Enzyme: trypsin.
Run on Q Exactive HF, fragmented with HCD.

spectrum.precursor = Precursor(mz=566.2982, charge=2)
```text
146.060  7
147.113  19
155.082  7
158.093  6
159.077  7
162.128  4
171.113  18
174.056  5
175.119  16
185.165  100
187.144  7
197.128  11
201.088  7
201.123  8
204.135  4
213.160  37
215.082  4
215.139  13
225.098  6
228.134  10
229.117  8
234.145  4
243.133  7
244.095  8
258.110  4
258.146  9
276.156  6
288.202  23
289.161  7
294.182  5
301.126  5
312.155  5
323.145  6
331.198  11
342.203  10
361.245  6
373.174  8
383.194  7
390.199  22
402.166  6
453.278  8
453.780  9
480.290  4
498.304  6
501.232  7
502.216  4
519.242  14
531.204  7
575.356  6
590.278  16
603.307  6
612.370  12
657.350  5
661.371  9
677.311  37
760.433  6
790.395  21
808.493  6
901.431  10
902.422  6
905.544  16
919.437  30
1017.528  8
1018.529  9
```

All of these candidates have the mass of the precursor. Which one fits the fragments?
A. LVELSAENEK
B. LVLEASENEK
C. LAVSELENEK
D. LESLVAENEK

A, LVELSAENEK.

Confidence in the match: 99%
Peak annotations: 147.11 y1, 159.08 internal SA, 185.17 a2, 201.09 internal AE, 201.12 internal LS, 213.16 b2, 215.14 internal EL-CO, 229.12 internal VE, 243.13 internal EL, 244.10 internal EN, 258.15 y2-H2O, 276.16 y2, 342.20 b3, 373.17 y3-NH3, 390.20 y3, 501.23 y4-H2O, 502.22 y4-NH3, 519.24 y4, 590.28 y5, 677.31 y6, 790.40 y7, 901.43 y8-H2O, 919.44 y8